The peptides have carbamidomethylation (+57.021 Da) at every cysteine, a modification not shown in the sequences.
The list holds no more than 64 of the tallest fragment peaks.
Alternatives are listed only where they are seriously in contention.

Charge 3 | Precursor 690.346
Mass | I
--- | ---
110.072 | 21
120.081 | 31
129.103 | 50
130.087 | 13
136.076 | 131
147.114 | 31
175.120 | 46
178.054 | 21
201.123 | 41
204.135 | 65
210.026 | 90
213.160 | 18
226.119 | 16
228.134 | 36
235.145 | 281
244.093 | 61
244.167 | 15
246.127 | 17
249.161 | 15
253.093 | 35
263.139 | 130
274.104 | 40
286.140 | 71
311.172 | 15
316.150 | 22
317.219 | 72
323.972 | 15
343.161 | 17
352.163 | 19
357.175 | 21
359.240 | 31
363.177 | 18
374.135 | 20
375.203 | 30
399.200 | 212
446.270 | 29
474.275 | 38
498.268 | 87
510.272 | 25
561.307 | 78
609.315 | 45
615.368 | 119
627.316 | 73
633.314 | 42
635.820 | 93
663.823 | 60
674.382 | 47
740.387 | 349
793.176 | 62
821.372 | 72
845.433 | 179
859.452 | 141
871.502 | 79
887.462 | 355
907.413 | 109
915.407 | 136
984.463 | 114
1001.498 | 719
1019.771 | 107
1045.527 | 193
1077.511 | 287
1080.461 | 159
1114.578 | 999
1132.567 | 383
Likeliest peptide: ADVAWLSGHSGEGGALSDLAR (good)
Mods: none
Formula: C88H137N27O31
Taxon: Toxoplasma gondii
Order taken from the database: A1-V3, W5-S7, G8-H9, G11-E12, G13-A15, L19-A20
What each peak is:
1132.57  y12
1045.53  y11
859.45  y9
561.31  y5
286.14  b3
663.82  y14 2+
674.38  y6
175.12  y1
474.28  y4
359.24  y3
110.07  imm. H
357.18  b4

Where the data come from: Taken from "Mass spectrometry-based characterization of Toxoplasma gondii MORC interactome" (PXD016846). The study's record names Toxoplasma gondii RH and Toxoplasma gondii PRU. The study asks which proteins bind the Toxoplasma gondii MORC protein, a transcriptional repressor of sexual commitment. HA-Flag-tagged MORC was affinity purified from tachyzoites of two strains (RH and Pru, both lacking ku80), and the co-purified proteins were separated by gel and identified by tandem mass spectrometry. Recorded for this sample: genotype: HA-Flag-tagged MORC, ku80 knockout; material: parasite cell extract, affinity purified eluate gel band; treatment: anti-FLAG pull-down of MORC. The digestion used trypsin.